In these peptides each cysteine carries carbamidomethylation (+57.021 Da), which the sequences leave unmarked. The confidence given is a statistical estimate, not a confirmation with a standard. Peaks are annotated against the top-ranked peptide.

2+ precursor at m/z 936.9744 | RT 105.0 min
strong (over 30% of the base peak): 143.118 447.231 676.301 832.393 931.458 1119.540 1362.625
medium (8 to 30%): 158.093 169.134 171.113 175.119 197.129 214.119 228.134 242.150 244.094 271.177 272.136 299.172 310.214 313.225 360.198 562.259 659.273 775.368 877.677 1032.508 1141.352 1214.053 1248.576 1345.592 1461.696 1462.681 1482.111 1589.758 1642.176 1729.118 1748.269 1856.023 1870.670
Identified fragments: 143.118 a2; 158.093 y1-NH3; 171.113 b2; 175.119 y1; 214.119 VN internal; 228.134 GAV internal; 242.150 IGA internal; 244.094 NE internal; 272.136 y3-NH3; 360.198 y4; 447.231 y5; 562.259 y6; 659.273 y8-NH3; 676.301 y8; 775.368 y9; 832.393 y10; 931.458 y11; 1032.508 y12; 1119.540 y13; 1248.576 y14; 1345.592 y15-NH3; 1362.625 y15; 1461.696 y16; 1589.758 y18
Shortlist:
- GLIGAVNESTVGVGGDSAGGR | secure
Formula: C76H129N25O30; Calculated mass: 1871.9337 Da; Precursor neutral mass: 1871.934 Da; Order not shown by the fragments: G1-L2, G4-A5, A18-G20

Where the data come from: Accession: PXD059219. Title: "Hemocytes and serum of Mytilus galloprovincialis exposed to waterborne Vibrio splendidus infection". Species of origin: Mytilus galloprovincialis. Recorded for this sample: run type: fraction series; material: hemocytes; tmt mix: 5 control and 5 Vibrio splendidus infected pools; fraction: high pH fraction 1. Protease for the digest: trypsin. Instrument for these spectra: LTQ Orbitrap Elite.